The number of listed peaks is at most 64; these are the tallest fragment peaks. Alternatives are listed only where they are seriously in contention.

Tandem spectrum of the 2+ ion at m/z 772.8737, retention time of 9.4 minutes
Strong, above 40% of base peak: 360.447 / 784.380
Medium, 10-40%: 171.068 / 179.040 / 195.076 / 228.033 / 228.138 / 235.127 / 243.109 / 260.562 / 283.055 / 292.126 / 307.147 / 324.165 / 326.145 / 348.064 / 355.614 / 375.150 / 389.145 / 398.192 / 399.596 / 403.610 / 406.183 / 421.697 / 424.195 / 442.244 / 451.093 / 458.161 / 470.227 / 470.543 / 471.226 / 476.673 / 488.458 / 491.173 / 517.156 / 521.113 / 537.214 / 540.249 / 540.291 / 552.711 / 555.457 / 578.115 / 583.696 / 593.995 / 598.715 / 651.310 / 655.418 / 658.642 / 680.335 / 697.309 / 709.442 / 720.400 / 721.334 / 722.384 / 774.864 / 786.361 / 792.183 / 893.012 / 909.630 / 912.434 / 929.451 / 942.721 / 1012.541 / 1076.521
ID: LNNQYQPM[Oxidation]GPNPR - 0.85
Mass error: +8.2 ppm | Matched intensity: 18% | Bond coverage: 5 of 12 | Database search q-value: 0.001 | Stretches of unproven order: L1-N2, N3-Q4, P7-M8, G9-R13
Peak assignments:
| m/z | ion |
|---|---|
| 540.291 | y5 |
| 784.380 | y7 |
| 912.434 | y8 |
| 228.138 | b2 |
| 470.227 | b4 |
| 324.165 | b3-H2O |
| 442.244 | a4 |

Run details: The enzyme used for digestion was trypsin.